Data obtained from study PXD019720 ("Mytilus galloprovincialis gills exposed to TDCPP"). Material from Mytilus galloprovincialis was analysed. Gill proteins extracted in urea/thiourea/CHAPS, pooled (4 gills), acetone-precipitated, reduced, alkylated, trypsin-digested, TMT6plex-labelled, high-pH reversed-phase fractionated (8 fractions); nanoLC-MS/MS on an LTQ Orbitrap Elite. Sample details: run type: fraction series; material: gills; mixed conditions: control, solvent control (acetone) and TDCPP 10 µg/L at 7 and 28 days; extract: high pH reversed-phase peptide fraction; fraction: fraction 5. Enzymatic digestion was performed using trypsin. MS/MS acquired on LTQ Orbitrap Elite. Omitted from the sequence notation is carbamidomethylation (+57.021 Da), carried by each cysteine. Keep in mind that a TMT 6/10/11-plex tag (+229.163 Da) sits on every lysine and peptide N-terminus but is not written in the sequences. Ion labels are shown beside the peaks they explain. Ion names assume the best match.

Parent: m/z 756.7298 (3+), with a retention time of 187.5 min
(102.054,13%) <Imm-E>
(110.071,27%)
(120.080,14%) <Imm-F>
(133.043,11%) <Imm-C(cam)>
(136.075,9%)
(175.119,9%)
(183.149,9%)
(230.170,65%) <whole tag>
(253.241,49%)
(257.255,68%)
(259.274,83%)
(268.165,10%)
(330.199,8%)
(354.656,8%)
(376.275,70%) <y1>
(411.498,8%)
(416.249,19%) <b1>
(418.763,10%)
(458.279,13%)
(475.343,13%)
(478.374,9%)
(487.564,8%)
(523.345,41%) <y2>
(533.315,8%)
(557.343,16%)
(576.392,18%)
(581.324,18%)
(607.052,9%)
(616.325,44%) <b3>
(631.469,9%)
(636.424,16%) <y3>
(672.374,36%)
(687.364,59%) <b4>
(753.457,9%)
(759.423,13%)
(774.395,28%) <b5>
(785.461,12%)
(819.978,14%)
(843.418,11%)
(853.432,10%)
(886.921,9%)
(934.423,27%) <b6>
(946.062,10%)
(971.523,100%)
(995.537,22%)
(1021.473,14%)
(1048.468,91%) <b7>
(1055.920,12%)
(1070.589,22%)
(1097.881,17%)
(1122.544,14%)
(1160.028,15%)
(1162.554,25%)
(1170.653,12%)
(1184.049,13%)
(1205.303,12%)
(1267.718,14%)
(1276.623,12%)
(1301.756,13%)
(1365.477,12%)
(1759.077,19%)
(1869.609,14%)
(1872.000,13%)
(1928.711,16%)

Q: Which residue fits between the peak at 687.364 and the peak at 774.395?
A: The peaks are 87.031 apart, matching serine (S) with residue mass 87.032.

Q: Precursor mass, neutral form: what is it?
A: Using (m/z − 1.00728) × 3, the mass is 2267.168 Da.

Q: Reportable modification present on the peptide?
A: No modifications to list.

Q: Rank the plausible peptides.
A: WAEASCNIINEDLFK
Estimated confidence: secure, 99%

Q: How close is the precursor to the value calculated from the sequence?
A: Computed m/z 756.7293, giving +0.6 ppm error.